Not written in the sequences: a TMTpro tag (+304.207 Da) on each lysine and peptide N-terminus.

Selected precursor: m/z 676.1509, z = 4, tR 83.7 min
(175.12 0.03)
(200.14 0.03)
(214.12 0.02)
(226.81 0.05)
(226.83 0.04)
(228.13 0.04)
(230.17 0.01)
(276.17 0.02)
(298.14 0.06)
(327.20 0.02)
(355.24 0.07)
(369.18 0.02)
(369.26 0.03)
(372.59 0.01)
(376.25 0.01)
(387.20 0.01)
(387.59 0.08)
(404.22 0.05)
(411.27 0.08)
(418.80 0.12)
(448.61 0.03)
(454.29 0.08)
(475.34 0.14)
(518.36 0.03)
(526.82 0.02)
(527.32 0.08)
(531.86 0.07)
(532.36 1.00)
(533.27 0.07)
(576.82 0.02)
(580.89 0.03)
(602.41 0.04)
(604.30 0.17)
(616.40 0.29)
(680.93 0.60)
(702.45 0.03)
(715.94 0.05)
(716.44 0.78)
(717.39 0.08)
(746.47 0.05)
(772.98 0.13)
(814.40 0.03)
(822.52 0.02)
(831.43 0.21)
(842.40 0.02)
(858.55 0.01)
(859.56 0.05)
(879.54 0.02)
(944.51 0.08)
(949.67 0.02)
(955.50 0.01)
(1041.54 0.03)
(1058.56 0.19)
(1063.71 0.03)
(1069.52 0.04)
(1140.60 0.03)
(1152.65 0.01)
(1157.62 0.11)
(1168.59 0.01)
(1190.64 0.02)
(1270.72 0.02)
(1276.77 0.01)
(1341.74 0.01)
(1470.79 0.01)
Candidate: KVINPAEAIVNLNLAEQTR (confidence 99%)
PTMs: only the fixed ones
Chemical formula: C107[13C]14H207N29[15N]4O35
Monoisotopic mass: 2700.5783 Da
Mass error: -1.4 ppm
Intensity explained: 82%
Bonds covered: 18 of 18
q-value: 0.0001
Species: Bdellovibrio bacteriovorus
Neutral mass: 2700.574 Da
What each peak is: 175.12 = y1 +R | 276.17 = y2 +T | 404.22 = y3 +Q | 533.27 = y4 +E | 604.30 = y5 +A | 717.39 = y6 +L | 831.43 = y7 +N | 944.51 = y8 +L | 1058.56 = y9 +N | 1157.62 = y10 +V | 1270.72 = y11 +I | 1341.74 = y12 +A | 1470.79 = y13 +E | 369.26 = b1++ +K | 418.80 = b2++ +V | 949.67 = b3 +I | 475.34 = b3++ | 1063.71 = b4 +N | 532.36 = b4++ | 580.89 = b5++ +P | 616.40 = b6++ +A | 680.93 = b7++ +E | 716.44 = b8++ +A | 772.98 = b9++ +I | 822.52 = b10++ +V | 879.54 = b11++ +N | 387.20 = y3-NH3 | 814.40 = y7-NH3 | 1041.54 = y9-NH3 | 1140.60 = y10-NH3 | 200.14 = internal-IN-CO | 214.12 = internal-VN | 228.13 = internal-IN | 298.14 = internal-PAE | 327.20 = internal-VIN | 369.18 = internal-PAEA

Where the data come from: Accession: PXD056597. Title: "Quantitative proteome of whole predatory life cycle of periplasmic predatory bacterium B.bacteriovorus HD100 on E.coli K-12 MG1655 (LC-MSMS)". Source organism: Bdellovibrio bacteriovorus HD100. Sample conditions: strain: HD100 and K-12 MG1655; material: cell pellet; genotype: wild type; medium: Ca/HEPES buffer. For digestion, trypsin was used. Instrument: Orbitrap Fusion Lumos.